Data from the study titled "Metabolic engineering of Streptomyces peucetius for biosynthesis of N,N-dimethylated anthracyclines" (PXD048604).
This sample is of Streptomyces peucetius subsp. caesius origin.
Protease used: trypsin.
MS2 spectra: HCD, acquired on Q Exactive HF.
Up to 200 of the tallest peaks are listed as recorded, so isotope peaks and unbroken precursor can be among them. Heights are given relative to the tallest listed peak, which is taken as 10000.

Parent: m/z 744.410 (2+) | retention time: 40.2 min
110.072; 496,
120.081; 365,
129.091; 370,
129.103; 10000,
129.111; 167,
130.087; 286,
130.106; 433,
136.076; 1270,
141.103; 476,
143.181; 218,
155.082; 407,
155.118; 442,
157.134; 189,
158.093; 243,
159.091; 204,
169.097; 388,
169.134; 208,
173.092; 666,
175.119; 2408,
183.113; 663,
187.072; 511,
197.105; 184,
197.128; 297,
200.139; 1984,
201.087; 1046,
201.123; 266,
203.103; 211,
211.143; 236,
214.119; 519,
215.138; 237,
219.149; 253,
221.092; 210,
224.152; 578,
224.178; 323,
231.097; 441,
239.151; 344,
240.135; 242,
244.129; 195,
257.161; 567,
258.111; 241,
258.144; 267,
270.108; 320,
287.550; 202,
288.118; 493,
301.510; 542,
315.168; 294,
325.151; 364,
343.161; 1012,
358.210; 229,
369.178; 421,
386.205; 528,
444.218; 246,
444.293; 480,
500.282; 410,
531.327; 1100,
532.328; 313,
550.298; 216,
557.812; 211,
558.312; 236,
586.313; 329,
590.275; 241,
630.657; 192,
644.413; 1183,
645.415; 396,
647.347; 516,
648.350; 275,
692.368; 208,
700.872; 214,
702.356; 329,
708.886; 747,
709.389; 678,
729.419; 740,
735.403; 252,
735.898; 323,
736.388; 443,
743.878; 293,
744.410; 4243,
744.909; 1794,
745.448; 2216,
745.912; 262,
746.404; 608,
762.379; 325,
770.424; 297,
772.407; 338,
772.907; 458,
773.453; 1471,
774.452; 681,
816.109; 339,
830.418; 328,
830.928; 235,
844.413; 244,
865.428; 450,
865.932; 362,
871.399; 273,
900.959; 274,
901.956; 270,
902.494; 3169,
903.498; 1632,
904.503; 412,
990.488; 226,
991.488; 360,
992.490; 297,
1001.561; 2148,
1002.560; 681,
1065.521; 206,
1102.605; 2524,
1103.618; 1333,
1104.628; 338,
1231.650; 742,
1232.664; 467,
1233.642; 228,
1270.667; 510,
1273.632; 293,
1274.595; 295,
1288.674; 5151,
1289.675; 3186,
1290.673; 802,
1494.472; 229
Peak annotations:
  1288.67 y12
  744.41 parent²⁺
  1289.68 y12 iso1
  902.49 y8
  1102.61 y10
  175.12 y1
  1001.56 y9
  200.14 b2
  744.91 parent²⁺ iso1
  903.50 y8 iso1
  773.45 y7
  1103.62 y10 iso1
  644.41 y6
  531.33 y5
  1290.67 y12 iso2
  708.89 y13²⁺
  1231.65 y11
  774.45 y7 iso1
  1002.56 y9 iso1
  709.39 y13²⁺ iso1
  183.11 b2-NH3
  257.16 b3
  386.21 b4
  187.07 internal-GE
  1270.67 y12-H2O
  288.12 internal-GET
  444.29 y4
  1232.66 y11 iso1
  231.10 internal-ET
  369.18 b4-NH3
  904.50 y8 iso2
  645.42 y6 iso1
  239.15 b3-H2O
  1104.63 y10 iso2
  586.31 b6
  735.90 parent-NH3²⁺
  270.11 internal-GET-H2O
  532.33 y5 iso1
  315.17 internal-KGE
  258.14 internal-ISG
  201.12 internal-TV
  735.40 parent-H2O²⁺
  844.41 b8
  158.09 y1-NH3
  240.14 b3-NH3
  358.21 a4
  203.10 internal-ET-CO
Peptide: AKGETVEEISGLVR
Probability: 99%
PTMs: none
Molecular formula: C63H110N18O23
Explained intensity: 56%
Backbone bonds with an ion: 11 of 13
Stretches of unproven order: G11-V13